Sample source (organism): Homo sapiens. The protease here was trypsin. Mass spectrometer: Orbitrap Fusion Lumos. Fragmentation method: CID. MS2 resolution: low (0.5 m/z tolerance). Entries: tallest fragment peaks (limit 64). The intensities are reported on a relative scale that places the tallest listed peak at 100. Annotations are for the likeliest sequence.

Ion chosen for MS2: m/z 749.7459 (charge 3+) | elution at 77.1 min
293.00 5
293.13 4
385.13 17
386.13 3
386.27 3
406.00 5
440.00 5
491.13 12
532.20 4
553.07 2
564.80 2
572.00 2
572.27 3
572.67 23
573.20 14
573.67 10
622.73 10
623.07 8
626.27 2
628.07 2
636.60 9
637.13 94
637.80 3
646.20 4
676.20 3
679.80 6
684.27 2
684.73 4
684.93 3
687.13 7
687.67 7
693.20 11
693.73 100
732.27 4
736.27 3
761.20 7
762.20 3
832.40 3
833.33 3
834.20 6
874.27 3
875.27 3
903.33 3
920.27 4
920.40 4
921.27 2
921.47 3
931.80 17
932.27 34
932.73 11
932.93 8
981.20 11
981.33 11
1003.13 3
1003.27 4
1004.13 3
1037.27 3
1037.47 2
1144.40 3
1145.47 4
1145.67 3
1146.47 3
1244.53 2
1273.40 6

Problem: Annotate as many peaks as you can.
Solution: 385.13 -> y3 +PLR; 532.20 -> y4 +M[+15.9949]; 646.20 -> y5 +N; 832.40 -> b5; 1145.67 -> b7 +AK[+114.0317]; 573.20 -> b7++; 622.73 -> b8++ +V; 932.27 -> b13++; 1037.27 -> b15++ +PL; 386.13 -> y3 M+1

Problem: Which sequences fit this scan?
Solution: [+304.2071]-TLAEIAK[+114.0317]VELDNM[+15.9949]PLR
How sure: fairly high
Runners-up: none

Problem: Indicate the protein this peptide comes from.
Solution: Non-POU domain-containing octamer-binding protein (NONO, Q15233), residues 120 to 135.